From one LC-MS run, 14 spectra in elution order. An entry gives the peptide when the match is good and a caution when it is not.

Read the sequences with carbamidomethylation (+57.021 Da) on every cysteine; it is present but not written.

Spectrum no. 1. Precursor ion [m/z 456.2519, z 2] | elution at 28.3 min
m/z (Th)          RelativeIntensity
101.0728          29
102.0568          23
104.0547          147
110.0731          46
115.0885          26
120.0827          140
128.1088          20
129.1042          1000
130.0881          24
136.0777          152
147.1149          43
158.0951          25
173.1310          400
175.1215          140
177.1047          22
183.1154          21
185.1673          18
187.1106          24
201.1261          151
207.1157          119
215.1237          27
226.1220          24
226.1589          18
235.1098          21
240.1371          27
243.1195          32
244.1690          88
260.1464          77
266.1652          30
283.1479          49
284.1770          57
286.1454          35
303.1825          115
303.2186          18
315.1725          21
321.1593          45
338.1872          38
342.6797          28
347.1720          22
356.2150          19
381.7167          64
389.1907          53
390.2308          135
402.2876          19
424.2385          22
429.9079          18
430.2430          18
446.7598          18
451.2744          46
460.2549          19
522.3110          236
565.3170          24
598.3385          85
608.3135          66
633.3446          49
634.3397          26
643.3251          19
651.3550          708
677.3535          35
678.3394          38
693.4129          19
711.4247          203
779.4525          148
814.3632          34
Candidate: MKEALYR as its M+1 isotope
ID confidence: 0.99
Alternative assignments: -
Modified residues: none
Intensity explained: 39%
Fragment annotation:
y5	651.3550
y4	522.3110
imm. Y	136.0777
y6	779.4525
imm. M	104.0547
y1	175.1215
y6^2	390.2308
b2	260.1464
y6-17^2	381.7167
b3	389.1907
y5-18	633.3446
y3	451.2744
y2-17	321.1593
y2	338.1872
b2-17	243.1195
y1-17	158.0951
imm. E	102.0568

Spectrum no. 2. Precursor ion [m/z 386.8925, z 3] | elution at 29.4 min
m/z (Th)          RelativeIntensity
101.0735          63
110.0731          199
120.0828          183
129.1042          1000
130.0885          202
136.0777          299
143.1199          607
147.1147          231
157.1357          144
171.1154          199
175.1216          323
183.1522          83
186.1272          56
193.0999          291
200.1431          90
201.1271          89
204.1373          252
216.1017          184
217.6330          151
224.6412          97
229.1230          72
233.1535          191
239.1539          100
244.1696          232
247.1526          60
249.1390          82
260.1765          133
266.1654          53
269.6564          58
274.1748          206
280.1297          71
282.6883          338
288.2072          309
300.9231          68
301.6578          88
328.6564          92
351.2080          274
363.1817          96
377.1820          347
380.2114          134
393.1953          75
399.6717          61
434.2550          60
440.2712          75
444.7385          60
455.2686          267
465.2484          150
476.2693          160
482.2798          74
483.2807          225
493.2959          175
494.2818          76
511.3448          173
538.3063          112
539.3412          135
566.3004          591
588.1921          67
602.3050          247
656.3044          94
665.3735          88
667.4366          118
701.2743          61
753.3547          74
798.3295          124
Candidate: KHNLVTNFGK as its M+1 isotope
ID confidence: 0.99
Alternative assignments: -
Modified residues: none
Intensity explained: 36%
Fragment annotation:
y1-18	129.1042
y5	566.3004
y3	351.2080
y2	204.1373
y1	147.1147
y1-17	130.0885
imm. H	110.0731
imm. F	120.0828
b4	493.2959
b4-17	476.2693
y4	465.2484
b3	380.2114
b3-17	363.1817
y6	665.3735
b2-17	249.1390
b4^2	247.1526
y2-18	186.1272
b2	266.1654

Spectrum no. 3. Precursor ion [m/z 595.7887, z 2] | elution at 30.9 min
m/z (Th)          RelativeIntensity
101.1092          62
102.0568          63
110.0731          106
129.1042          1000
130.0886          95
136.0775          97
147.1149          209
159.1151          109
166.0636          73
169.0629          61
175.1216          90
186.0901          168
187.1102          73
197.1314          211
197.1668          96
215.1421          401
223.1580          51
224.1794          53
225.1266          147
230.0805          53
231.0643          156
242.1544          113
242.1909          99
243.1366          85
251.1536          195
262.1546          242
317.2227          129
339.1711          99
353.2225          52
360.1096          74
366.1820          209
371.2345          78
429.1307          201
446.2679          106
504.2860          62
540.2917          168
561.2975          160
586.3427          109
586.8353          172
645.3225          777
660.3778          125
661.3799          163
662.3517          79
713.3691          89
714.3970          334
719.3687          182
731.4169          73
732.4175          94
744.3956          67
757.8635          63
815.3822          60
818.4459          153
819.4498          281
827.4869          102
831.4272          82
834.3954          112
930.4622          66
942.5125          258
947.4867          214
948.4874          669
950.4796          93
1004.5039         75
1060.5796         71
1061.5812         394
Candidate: ELNDGTN(+0.98)EGLK
ID confidence: 0.99
Alternative assignments: -
Modified residues: deamidation on N7
Precursor mass error: +13.9 ppm
Intensity explained: 37%
Fragment annotation:
y1-18	129.1042
y6-17	645.3225
a2	215.1421
y1	147.1149
y7	719.3687
y5	561.2975
b2-18	225.1266
y3	317.2227
y8	834.3954
y4	446.2679
y2-18	242.1909
b3-18	339.1711
y1-17	130.0886
b2	243.1366
y6	662.3517
a1	102.0568
imm. K	101.1092

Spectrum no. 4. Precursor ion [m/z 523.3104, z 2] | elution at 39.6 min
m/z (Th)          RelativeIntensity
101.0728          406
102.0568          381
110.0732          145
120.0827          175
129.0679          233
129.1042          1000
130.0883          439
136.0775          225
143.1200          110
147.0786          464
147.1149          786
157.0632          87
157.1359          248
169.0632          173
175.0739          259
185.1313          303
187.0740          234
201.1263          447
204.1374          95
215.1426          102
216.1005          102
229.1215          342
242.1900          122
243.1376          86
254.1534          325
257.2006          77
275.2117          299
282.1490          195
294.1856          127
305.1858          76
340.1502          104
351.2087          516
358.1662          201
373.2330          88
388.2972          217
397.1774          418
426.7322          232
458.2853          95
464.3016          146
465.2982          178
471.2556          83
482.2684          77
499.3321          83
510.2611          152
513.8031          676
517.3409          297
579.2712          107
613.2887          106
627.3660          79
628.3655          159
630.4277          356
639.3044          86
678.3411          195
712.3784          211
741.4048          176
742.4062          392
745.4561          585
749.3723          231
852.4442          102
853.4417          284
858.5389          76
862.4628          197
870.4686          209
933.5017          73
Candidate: EGIDLEIKK as its M+1 isotope
ID confidence: 0.99
Alternative assignments: -
Modified residues: none
Intensity explained: 45%
Fragment annotation:
y1-18	129.1042
y1	147.1149
parent-18^2	513.8031
y6	745.4561
y1-17	130.0883
b4-18	397.1774
a1	102.0568
y5	630.4277
y2	275.2117
y4	517.3409
b2	187.0740
y3	388.2972
DLE internal	358.1662
b3-18	282.1490
b2-18	169.0632
b5-18	510.2611
y8^2	458.2853
y6^2	373.2330
b6-18	639.3044
y4-18	499.3321
y2-18	257.2006
y7	858.5389

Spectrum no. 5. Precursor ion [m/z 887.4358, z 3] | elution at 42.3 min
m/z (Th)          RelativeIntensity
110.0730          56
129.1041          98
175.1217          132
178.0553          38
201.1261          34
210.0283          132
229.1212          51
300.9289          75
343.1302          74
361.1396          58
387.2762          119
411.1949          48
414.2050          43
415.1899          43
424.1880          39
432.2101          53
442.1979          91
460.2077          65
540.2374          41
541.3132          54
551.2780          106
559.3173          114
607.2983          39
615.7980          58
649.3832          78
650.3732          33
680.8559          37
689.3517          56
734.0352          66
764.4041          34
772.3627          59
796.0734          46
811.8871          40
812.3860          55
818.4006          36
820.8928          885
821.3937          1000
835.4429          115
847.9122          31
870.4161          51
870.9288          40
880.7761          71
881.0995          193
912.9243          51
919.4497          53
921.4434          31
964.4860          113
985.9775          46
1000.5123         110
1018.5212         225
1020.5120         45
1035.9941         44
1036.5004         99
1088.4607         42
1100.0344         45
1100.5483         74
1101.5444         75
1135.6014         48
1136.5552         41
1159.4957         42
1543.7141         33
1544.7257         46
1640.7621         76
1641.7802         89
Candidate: GSESVKTETVPPTDEHEADFDIVR as its M+2 isotope
ID confidence: 0.99
Alternative assignments: -
Modified residues: none
Intensity explained: 76%
Fragment annotation:
y14^2 iso1	821.3937
y14^2	820.8928
b10	1018.5212
parent-17^3	881.0995
y1	175.1217
y3	387.2762
y7	835.4429
y8	964.4860
b10-18	1000.5123
y9^2	551.2780
y18^2 iso1	1036.5004
b5-18	442.1979
y5	649.3832
y14	1640.7621
y9	1101.5444
b4-18	343.1302
parent-18^3	880.7761
b5	460.2077
y13^2	772.3627
y10^2	615.7980
b4	361.1396
b7	689.3517
imm. H	110.0730
y14-17^2	812.3860
b9	919.4497
DI internal	229.1212
y15^2	870.4161
PPTD internal	411.1949
y13 iso1	1544.7257
y19^2	1100.0344
y18^2	1035.9941
PPTDE internal	540.2374
y14-18^2	811.8871
b8	818.4006
TV internal	201.1261
y6	764.4041
y13	1543.7141
b16^2	847.9122

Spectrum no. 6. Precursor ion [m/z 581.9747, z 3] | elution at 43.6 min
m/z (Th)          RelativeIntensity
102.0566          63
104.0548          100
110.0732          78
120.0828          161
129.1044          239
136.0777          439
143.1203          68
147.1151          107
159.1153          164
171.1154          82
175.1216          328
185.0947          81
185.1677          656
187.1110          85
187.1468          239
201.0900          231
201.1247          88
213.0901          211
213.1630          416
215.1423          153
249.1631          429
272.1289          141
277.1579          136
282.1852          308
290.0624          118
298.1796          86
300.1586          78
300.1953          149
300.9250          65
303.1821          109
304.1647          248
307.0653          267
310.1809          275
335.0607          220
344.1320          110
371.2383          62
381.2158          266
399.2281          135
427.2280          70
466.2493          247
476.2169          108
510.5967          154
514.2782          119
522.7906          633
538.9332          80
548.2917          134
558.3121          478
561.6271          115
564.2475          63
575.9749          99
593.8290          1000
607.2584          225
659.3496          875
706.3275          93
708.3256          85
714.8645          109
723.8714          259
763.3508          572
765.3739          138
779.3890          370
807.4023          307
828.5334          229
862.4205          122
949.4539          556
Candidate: TLT(-18.01)EMAAPSGFERPVR
ID confidence: 0.70
Alternative assignments: TLTE(-18.01)MAAPSGFERPVR (0.20)
Fragment annotation, assuming the first:
y11^2	593.8290
y12^2	659.3496
y9^2	522.7906
y10^2	558.3121
b8-18	779.3890
y1	175.1216
y13^2	723.8714
a2	187.1468
imm. F	120.0828
y14^3	510.5967
b2	215.1423
a4	399.2281
y15^3	548.2917
y9-17^2	514.2782
T(-18.01)EM internal	344.1320
y13-18^2	714.8645
imm. M	104.0548
parent-18^3	575.9749
b3	298.1796
b4	427.2280
imm. E	102.0566

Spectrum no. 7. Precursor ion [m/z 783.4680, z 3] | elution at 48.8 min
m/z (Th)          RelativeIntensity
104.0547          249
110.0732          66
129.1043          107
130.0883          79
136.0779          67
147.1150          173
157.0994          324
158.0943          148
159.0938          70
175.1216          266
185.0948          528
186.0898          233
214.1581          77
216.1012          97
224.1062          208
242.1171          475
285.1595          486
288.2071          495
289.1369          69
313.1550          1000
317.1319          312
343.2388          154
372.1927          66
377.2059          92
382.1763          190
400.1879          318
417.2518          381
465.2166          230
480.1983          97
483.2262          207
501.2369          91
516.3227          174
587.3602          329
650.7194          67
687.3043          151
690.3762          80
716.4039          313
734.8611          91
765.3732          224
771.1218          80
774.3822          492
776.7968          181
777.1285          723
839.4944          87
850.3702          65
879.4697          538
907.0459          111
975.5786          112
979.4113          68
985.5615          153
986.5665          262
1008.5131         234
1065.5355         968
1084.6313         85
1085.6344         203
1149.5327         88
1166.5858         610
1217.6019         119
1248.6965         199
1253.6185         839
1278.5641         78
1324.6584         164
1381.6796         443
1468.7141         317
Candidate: unassigned

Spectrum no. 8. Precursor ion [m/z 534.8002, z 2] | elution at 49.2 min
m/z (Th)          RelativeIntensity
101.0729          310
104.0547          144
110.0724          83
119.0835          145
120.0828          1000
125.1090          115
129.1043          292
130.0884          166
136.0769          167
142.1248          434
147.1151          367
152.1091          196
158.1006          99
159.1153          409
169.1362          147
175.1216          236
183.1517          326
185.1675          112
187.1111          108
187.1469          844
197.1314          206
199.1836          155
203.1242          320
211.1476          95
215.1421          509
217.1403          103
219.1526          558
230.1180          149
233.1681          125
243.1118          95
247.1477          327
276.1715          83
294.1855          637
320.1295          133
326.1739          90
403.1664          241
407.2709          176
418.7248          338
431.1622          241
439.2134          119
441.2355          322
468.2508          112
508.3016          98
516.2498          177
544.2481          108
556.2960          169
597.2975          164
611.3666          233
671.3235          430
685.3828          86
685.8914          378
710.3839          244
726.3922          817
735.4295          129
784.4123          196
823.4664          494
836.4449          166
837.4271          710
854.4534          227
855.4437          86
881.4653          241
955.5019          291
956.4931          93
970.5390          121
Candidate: LTQN(+0.98)GFIFK
ID confidence: 0.99
Alternative assignments: -
Modified residues: deamidation on N4
Precursor mass error: +19.4 ppm
Intensity explained: 42%
Fragment annotation:
imm. F	120.0828
a2	187.1469
y6	726.3922
y7-17	837.4271
y2	294.1855
b2	215.1421
y1	147.1151
imm. Q	101.0729
y1-18	129.1043
y8	955.5019
y5	611.3666
y7	854.4534
b2-18	197.1314
y3	407.2709
y1-17	130.0884
N(+0.98)GF internal	320.1295
b3-17	326.1739

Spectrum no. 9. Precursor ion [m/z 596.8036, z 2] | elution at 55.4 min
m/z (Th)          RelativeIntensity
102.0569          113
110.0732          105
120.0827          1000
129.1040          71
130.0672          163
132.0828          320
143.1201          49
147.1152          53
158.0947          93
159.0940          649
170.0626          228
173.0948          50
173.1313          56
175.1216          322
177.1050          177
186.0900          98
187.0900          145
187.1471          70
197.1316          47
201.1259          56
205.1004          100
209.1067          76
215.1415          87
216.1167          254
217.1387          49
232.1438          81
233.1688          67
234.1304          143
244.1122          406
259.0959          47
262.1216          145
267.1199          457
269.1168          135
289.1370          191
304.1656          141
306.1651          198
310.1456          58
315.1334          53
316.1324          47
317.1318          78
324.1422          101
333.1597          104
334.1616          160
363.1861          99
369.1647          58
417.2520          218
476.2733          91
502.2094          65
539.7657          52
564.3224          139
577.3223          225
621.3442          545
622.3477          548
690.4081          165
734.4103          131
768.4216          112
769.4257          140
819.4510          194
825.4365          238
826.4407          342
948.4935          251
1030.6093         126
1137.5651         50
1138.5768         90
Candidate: GWEELTLMGR as its M+1 isotope
ID confidence: 0.99
Alternative assignments: -
Modified residues: none
Intensity explained: 27%
Fragment annotation:
imm. W	159.0940
b2	244.1122
y1	175.1216
a2	216.1167
y8	948.4935
y5	577.3223
y7	819.4510
y6	690.4081
imm. E	102.0569
y3	363.1861
y1-17	158.0947
y4	476.2733
y2	232.1438

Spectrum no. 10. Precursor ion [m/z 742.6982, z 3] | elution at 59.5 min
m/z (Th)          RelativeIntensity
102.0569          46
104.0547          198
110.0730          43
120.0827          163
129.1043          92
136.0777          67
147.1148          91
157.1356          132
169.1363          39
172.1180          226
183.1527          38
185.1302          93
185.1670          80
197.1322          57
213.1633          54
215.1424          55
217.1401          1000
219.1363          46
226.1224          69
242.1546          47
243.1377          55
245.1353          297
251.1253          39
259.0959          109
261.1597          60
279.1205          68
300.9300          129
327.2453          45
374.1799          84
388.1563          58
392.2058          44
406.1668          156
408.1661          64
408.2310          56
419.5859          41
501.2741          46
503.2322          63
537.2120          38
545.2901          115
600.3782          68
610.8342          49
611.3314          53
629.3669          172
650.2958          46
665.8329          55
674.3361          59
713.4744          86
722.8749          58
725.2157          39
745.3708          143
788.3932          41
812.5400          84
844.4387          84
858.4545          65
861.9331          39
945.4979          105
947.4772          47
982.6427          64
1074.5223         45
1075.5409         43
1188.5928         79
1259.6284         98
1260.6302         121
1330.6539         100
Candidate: MIEEFMLAANETVAEHFNK as its M+2 isotope
ID confidence: 0.99
Alternative assignments: -
Modified residues: none
Intensity explained: 66%
Fragment annotation:
a2	217.1401
b2	245.1353
imm. M	104.0547
imm. F	120.0827
EEF internal	406.1668
y6	745.3708
LA-28 internal	157.1356
y11 iso1	1260.6302
y4	545.2901
EE internal	259.0959
y8	945.4979
y12	1330.6539
y11	1259.6284
LA internal	185.1302
y1-18	129.1043
y1	147.1148
y7	844.4387
b3	374.1799
FM internal	279.1205
EFM internal	408.1661
y2	261.1597
y5	674.3361
EEF-18 internal	388.1563
y3	408.2310
y12^2	665.8329
IE-28 internal	215.1424
IE internal	243.1377
imm. E	102.0569
b5	650.2958
FML internal	392.2058
imm. H	110.0730
FM-28 internal	251.1253
EEFM internal	537.2120

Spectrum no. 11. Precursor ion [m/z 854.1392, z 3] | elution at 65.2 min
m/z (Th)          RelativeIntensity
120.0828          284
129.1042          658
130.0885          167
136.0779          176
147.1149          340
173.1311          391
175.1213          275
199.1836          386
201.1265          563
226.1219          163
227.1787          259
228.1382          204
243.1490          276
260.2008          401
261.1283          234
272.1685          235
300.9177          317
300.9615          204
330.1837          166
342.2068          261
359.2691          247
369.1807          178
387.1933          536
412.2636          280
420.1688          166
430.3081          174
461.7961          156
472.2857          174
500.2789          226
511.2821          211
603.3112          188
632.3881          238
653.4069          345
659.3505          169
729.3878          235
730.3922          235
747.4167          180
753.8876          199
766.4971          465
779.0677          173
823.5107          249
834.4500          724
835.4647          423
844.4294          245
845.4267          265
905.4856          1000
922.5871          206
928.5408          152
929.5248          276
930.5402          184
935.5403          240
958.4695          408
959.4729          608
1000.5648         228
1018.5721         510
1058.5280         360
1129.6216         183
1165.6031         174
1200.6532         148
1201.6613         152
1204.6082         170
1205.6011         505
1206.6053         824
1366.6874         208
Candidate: NKSPLLIGVAAESNM(+15.99)LASDAMAVIK as its M+1 isotope
ID confidence: 0.99
Alternative assignments: -
Modified residues: oxidation on M15
Intensity explained: 44%
Fragment annotation:
y9	905.4856
y8	834.4500
y1-18	129.1042
LASD internal	387.1933
y10	1018.5721
b7	766.4971
y2	260.2008
b6	653.4069
y1	147.1149
b8^2	412.2636
b2	243.1490
b8	823.5107
y3	359.2691
y6	632.3881
y7-17	730.3922
y10-18	1000.5648
y13	1366.6874
b9	922.5871
GVA internal	228.1382
y7	747.4167
y11	1165.6031
y4	430.3081
y1-17	130.0885
b3	330.1837
b2-17	226.1219
b9^2	461.7961

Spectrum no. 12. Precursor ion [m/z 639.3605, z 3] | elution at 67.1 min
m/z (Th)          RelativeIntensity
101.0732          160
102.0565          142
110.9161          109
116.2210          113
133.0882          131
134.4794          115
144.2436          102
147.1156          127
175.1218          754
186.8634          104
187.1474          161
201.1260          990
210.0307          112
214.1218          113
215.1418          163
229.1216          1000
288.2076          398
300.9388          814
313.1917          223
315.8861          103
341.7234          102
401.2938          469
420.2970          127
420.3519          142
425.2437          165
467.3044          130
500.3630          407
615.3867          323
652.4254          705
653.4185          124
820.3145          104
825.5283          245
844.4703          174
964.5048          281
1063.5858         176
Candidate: VEIAQVNVVDPLDVLIR with an aluminium ion in place of three protons (+23.958 Da) (unlocalised)
ID confidence: 0.90
Alternative assignments: -
Fragment annotation:
b2	229.1216
a2	201.1260
y1	175.1218
y3	401.2938
y4	500.3630
y2	288.2076
y5	615.3867
y8	964.5048
y7	825.5283
IAQ internal	313.1917
y9	1063.5858
y15^2	844.4703
PLDV internal	425.2437
imm. Q	101.0732
imm. E	102.0565
VN internal	214.1218

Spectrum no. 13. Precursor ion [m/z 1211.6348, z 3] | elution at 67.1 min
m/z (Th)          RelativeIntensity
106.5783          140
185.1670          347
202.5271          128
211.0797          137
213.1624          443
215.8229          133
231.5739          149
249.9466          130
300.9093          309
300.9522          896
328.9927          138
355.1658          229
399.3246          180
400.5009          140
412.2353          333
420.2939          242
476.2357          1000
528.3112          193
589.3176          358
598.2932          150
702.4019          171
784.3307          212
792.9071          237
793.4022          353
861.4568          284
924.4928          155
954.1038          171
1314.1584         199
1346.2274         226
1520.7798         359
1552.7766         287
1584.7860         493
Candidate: VIVDTPAMTVDRPFDYLIPEQWQDVILPGM(+15.99)R as its M+2 isotope
ID confidence: 0.45
Alternative assignments: VIVDTPAMTVDRPFDYLIPEQWQDVILP(+15.99)GMR as its M+2 isotope (0.15)
Fragment annotation, assuming the first:
y4	476.2357
y13	1584.7860
b2	213.1624
y5	589.3176
y13^2 iso1	793.4022
a2	185.1670
y4-64	412.2353
y13^2	792.9071
PEQ internal	355.1658
PEQWQD internal	784.3307
b5	528.3112
y6	702.4019

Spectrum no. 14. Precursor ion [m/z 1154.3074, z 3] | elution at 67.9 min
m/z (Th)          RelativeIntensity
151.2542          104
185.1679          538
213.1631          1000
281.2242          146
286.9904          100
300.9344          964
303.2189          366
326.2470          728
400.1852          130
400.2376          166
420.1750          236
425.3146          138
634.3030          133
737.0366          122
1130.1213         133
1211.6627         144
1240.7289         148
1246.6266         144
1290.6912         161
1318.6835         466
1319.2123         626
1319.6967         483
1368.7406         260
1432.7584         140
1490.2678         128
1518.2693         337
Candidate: VILVGDGAVGSAYAFSLVN(+0.98)QGIGNELGIIDVDKR
ID confidence: 0.40
Alternative assignments: VILVGDGAVGSAYAFSLVNQGIGN(+0.98)ELGIIDVDKR (0.35)
Fragment annotation, assuming the first:
b2	213.1631
b3	326.2470
y25^2	1319.2123
a2	185.1679
y2	303.2189
y26^2	1368.7406
y3-18	400.2376
y24^2	1290.6912
y22^2	1211.6627
y28^2	1432.7584
b4	425.3146
y21^2	1130.1213
y29^2	1490.2678

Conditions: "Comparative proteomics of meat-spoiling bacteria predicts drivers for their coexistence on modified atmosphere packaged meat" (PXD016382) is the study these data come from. Recorded for this sample: material: bacterial cells; medium: meat simulation medium; time: exponential growth phase. Protease for the digest: trypsin. Fragmentation was carried out by HCD, with Q Exactive HF-X as the instrument.